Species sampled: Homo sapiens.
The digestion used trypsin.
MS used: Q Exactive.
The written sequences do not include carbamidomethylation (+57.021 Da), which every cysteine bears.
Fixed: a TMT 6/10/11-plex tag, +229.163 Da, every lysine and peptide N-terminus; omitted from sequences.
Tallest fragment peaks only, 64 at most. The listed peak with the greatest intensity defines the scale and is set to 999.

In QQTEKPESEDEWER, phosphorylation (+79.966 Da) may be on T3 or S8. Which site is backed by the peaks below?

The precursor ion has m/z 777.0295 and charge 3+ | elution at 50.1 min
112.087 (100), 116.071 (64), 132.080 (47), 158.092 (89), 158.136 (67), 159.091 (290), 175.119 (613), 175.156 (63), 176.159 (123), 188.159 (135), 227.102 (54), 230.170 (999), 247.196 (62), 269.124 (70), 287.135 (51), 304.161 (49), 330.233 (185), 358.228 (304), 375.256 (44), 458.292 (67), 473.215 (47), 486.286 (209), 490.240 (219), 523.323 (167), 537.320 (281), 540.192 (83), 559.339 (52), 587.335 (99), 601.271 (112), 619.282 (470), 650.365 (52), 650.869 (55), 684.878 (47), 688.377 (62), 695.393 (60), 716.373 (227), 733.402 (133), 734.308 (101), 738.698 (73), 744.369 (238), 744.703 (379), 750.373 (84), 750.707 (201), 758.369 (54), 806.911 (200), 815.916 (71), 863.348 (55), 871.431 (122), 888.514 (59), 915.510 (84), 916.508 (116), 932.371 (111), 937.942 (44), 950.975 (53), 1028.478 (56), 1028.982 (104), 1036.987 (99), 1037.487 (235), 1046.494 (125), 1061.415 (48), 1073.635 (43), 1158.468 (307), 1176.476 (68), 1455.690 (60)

The fragment evidence, b_5^2 at 537.320, b_3 at 587.335 and b_4 at 716.373, agrees with S8 but not with T3. The modification is located at S8, i.e. QQTEKPES(+79.97)EDEWER.

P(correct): 0.99
Identified fragments:
Imm-R-NH3	112.087
y_1-NH3	158.092
Imm-W	159.091
y_1	175.119
internal PE	227.102
tag ion	230.170
y_2-NH3	287.135
y_2	304.161
a_1	330.233
b_1	358.228
a_2	458.292
y_3-NH3	473.215
b_2	486.286
y_3	490.240
b_5^2	537.320
a_3	559.339
b_3	587.335
y_4-H2O	601.271
y_4	619.282
b_7^2	650.365
b_7^2 13C	650.869
b_8-H3PO4^2	684.878
a_4	688.377
b_4	716.373
y_5	734.308
precursor-H3PO4^3	744.369
precursor-H3PO4^3 13C	744.703
y_10-H3PO4^2	758.369
b_10-H3PO4^2	806.911
y_6	863.348
b_11-H3PO4^2	871.431
y_7-H3PO4	932.371
y_8-H3PO4	1061.415
b_5	1073.635
y_9-H3PO4	1158.468